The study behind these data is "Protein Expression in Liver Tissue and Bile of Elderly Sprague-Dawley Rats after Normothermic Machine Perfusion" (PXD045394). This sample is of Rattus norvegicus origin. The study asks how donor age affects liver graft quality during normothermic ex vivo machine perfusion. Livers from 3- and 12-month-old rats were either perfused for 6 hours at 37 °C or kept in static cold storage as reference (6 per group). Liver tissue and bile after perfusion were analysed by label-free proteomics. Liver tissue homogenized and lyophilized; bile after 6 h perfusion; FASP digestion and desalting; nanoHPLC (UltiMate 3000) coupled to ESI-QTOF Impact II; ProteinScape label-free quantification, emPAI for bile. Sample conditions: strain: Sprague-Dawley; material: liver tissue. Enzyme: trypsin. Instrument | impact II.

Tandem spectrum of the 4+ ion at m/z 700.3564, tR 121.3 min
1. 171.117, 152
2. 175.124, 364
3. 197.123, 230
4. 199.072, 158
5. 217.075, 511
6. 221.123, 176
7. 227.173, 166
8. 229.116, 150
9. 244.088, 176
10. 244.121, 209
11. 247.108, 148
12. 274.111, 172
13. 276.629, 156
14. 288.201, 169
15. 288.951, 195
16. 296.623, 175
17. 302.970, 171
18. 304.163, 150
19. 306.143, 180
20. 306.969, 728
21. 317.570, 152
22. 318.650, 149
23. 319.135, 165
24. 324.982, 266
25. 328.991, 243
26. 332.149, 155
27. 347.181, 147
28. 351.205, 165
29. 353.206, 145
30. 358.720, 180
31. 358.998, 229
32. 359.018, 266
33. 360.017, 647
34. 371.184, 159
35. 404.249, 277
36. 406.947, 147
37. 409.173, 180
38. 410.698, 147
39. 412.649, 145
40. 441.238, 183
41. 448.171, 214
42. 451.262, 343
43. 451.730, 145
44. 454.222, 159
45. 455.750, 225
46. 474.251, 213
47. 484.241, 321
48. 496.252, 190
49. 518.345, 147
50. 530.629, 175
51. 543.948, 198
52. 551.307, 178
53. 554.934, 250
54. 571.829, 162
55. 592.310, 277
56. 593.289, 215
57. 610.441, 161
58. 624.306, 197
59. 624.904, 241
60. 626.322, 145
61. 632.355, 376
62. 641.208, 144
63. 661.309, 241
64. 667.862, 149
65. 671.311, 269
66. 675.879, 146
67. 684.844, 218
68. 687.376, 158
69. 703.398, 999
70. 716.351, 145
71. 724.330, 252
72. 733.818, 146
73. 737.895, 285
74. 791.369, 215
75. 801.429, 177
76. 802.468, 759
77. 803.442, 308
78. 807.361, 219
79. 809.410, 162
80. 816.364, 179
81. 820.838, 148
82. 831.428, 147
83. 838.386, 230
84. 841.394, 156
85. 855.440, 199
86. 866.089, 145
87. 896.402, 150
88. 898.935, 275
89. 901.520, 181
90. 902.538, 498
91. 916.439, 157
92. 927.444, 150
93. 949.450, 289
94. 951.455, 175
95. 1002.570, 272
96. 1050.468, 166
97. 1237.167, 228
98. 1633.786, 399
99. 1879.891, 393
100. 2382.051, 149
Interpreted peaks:
m/z 404.249: y(4)
m/z 632.355: y(6)
m/z 703.398: y(7)
m/z 802.468: y(8)
m/z 901.520: y(9)
m/z 451.262: y(9) 2+
m/z 1002.570: y(10)
m/z 1633.786: b(15)
m/z 898.935: b(16) 2+
m/z 949.450: b(17) 2+
m/z 1879.891: b(17)-H2O
Candidate peptides:
  GKPILHFMGTSTFSEYTVVADISVAK [0.90]
Molecular formula: C128H200N30O38S
Precursor mass error: -14.1 ppm
Neutral mass: 2797.396 Da
Residues whose order the peaks leave open: G1-E15, D21-I22, S23-K26